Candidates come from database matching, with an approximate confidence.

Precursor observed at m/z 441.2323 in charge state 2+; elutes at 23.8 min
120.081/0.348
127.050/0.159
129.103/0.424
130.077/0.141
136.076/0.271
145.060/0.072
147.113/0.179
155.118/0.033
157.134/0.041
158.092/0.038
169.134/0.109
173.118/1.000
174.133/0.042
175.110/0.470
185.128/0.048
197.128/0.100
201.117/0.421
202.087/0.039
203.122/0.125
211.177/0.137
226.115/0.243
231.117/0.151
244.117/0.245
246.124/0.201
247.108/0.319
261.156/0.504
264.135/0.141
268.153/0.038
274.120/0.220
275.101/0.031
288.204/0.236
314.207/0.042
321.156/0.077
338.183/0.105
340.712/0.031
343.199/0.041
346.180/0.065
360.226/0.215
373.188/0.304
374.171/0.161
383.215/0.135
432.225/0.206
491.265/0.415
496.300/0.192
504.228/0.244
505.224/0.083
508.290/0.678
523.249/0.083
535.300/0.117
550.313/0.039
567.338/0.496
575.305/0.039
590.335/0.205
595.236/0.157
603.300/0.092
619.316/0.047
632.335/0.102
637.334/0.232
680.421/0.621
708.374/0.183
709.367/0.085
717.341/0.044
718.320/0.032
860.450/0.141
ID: QYVMVNK
Confidence in the match: confident
Molecular formula: C39H64N10O11S
Calculated monoisotopic mass: 880.4477 Da
Error: +2.7 ppm
Matched intensity: 30%
Bond coverage: 5 of 6
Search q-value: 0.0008
Taxon: Brucella abortus
Neutral mass: 880.450 Da
Residues whose order the peaks leave open: Q1-Y2
Fragment annotation: 261.156 (y2); 129.103 (y1-18); 491.265 (y4); 373.188 (b3-18); 136.076 (Y immonium); 504.228 (b4-18); 274.120 (b2-18); 360.226 (y3); 432.225 (parent-18^2+); 590.335 (y5); 147.113 (y1); 374.171 (b3-17); 264.135 (a2); 603.300 (b5-18); 717.341 (b6-18); 343.199 (y3-17); 718.320 (b6-17); 275.101 (b2-17)

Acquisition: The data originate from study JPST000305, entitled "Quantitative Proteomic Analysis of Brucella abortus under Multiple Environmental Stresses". In terms of species, the sample is from Brucella abortus. Recorded for this sample: strain: 104-M; material: cells. Digestion was done with trypsin. Mass spectrometer: Q Exactive.